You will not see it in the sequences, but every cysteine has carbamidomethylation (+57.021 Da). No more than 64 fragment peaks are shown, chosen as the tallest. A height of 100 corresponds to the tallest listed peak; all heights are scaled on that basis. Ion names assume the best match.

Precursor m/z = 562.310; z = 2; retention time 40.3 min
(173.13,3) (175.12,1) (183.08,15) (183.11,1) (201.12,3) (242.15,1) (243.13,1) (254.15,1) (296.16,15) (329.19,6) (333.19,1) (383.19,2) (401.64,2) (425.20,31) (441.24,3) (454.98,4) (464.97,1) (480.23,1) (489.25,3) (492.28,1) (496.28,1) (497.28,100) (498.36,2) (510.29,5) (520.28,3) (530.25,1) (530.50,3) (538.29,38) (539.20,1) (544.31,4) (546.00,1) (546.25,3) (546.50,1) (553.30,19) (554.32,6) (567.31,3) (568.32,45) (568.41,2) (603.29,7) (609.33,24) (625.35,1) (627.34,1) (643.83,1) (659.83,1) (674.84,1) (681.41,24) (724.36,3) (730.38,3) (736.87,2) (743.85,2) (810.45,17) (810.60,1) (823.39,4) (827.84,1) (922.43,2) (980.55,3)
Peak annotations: 175.12 [y1], 329.19 [y3], 497.28 [y5], 568.32 [y6], 681.41 [y7], 810.45 [y8], 980.55 [y10], 627.34 [b6], 183.08 [b2-H2O], 296.16 [b3-H2O], 425.20 [b4-H2O], 538.29 [b5-H2O], 609.33 [b6-H2O], 553.30 [precursor-H2O++], 243.13 [int LE]
Candidate sequences:
* [Acetyl]-TGLELAPAPGR, near certain
PTMs: acetylation on the N-terminus
Cleavages seen: 7 of 10
Taxon: Homo sapiens

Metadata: The sample was prepared from Homo sapiens. Peptides were generated by digestion with trypsin. The spectra were recorded with HCD fragmentation.